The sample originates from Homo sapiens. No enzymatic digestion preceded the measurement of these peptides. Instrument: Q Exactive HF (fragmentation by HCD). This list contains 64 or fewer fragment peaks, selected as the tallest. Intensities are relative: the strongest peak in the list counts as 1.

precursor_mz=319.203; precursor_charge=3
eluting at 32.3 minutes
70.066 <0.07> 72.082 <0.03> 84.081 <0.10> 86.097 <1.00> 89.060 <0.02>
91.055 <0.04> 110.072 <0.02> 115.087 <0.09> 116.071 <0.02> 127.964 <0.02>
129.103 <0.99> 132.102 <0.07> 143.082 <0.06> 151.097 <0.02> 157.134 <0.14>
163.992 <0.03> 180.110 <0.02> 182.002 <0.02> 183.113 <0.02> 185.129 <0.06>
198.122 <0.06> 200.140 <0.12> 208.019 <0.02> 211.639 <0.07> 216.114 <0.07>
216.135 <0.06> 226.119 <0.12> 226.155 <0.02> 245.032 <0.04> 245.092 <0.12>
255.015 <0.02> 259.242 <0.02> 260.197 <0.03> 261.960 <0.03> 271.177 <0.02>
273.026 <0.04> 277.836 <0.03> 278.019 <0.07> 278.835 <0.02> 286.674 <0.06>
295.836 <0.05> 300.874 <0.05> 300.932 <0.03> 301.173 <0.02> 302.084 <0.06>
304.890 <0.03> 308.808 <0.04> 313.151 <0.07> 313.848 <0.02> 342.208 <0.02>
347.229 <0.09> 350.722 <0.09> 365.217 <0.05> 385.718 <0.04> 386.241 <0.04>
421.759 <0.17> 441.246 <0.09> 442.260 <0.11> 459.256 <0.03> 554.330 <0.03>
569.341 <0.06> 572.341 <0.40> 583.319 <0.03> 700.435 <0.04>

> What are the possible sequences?
LAAKPQSKL
Estimated confidence: 0.99

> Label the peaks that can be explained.
132.10: y1, 260.20: y2, 347.23: y3, 572.34: y5, 286.67: y5(2+), 700.44: y6, 350.72: y6(2+), 386.24: y7(2+), 421.76: y8(2+), 185.13: b2, 554.33: y5-H2O, 342.21: y6-NH3(2+), 157.13: a2, 115.09: internal-AA-CO, 143.08: internal-AA, 198.12: internal-PQ-CO, 200.14: internal-AK, 216.14: internal-SK, 226.12: internal-PQ, 226.16: internal-KP, 271.18: internal-AAK, 313.15: internal-PQS, 441.25: internal-KPQS, 70.07: P immonium, 84.08: K-NH3 immonium, 86.10: L/I immonium

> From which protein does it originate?
Catenin alpha-1 (CTNNA1, P35221), residues 471 to 479.